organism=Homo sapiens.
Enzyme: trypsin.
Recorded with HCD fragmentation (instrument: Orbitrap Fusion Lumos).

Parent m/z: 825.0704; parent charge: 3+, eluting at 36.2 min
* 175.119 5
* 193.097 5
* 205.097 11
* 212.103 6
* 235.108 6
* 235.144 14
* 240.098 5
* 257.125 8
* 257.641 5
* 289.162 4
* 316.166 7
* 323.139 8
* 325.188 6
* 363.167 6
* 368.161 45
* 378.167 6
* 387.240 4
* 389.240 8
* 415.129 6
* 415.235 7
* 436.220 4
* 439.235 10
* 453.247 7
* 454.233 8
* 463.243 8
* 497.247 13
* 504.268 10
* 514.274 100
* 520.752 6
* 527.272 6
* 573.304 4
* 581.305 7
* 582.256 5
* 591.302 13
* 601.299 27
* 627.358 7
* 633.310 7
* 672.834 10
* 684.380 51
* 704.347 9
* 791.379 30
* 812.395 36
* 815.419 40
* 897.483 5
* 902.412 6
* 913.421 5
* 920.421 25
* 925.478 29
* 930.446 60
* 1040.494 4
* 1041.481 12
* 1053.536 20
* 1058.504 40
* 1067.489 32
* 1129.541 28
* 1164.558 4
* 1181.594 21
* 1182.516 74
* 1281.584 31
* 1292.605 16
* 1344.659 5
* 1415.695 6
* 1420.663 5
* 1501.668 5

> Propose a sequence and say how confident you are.
FPAVGEPNIQQYAQN[+0.9840]MGLPQNR (98%)

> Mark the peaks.
y1 (175.119); internal-PN (212.103); internal-YA (235.108); internal-QQ (257.125); y4++ (257.641); y2 (289.162); b3 (316.166); internal-PNI (325.188); internal-QYA (363.167); a4 (387.240); b4 (415.235); internal-PNIQ (453.247); internal-EPNI (454.233); y4-NH3 (497.247); y4 (514.274); a6 (573.304); internal-PNIQQ (581.305); b6 (601.299); y5 (627.358); y6 (684.380); b8 (812.395); y7 (815.419); a9 (897.483); y8-NH3 (913.421); b9 (925.478); y8 (930.446); y9-NH3 (1041.481); b10 (1053.536); y9 (1058.504); y10 (1129.541); b11-NH3 (1164.558); b11 (1181.594); y11 (1292.605); b12 (1344.659); b13 (1415.695); y12 (1420.663)

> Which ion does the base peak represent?
It is y4 at m/z 514.274: the last 4 residues (PQNR), charge 1+.